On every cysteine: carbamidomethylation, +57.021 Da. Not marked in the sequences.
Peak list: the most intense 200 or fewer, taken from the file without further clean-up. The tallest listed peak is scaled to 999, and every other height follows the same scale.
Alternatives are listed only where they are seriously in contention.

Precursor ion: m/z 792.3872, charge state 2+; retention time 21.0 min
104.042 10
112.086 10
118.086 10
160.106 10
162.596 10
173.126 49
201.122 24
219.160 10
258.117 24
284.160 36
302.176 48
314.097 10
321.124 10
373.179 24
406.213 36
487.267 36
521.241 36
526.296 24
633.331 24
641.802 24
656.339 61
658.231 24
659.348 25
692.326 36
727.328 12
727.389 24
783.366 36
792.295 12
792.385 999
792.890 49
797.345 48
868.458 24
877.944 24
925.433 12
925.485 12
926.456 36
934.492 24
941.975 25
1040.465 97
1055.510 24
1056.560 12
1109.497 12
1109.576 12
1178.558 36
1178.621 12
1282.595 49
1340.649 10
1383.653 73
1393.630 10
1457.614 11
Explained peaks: 173.126 a(2), 201.122 b(2), 284.160 b(3)-H2O, 302.176 b(3), 406.213 y(4), 521.241 y(5), 526.296 b(5)-H2O, 641.802 y(11)++, 692.326 y(12)++, 783.366 p-H2O++, 792.385 p++, 792.890 p++ M+1, 797.345 y(7), 925.433 y(8), 934.492 b(8), 1040.465 y(9), 1178.558 b(10), 1282.595 y(11), 1383.653 y(12)
Matches:
  SITLEDKFEDMGAK [0.99]
Modified residues: none; Chemical formula: C68H110N16O25S; Intensity explained: 75%; Bonds covered: 8 of 13; Precursor neutral mass: 1582.760 Da; Residues the ladder does not order: S1-I2, L4-E5, M11-K14

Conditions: Proteins were subjected to digestion with trypsin. The data come from TripleTOF 6600+.